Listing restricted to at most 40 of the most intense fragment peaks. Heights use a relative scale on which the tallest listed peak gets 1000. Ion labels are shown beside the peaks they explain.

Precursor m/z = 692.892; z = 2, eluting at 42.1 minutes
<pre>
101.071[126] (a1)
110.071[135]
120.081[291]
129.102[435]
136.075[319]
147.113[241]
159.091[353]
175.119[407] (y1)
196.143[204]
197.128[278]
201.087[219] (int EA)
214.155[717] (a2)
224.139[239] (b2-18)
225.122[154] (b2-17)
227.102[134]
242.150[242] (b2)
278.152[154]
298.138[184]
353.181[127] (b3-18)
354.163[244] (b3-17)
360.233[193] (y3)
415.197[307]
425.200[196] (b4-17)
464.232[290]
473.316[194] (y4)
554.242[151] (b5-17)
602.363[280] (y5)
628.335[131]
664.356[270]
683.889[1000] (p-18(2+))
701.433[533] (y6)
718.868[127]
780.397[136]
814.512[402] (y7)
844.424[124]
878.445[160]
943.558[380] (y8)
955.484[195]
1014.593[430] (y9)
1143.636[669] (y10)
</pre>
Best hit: QIEAEIVEIGKR
Certainty: 99%
Lower-ranked matches: -
PTMs: none
Chemical formula: C60H105N17O20
Intensity explained: 61%
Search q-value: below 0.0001
Protein: Ribonuclease Y (rny, A0ABU7IWE2)
Location: 294-305
Residues the ladder does not order: Q1-I2, G10-K11

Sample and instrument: Source species: Maribacter sp. MAR_2009_72. Sample conditions: strain: MAR_2009_72 (DSM 29384); material: cells; medium: HaHa_100V with 0.3 g/L casamino acids; treatment: galactose; dose: 2 g/L; time: harvest at OD600 0.25. Digest: trypsin. The peptide ions were fragmented by HCD; the mass spectrometer was Q Exactive HF.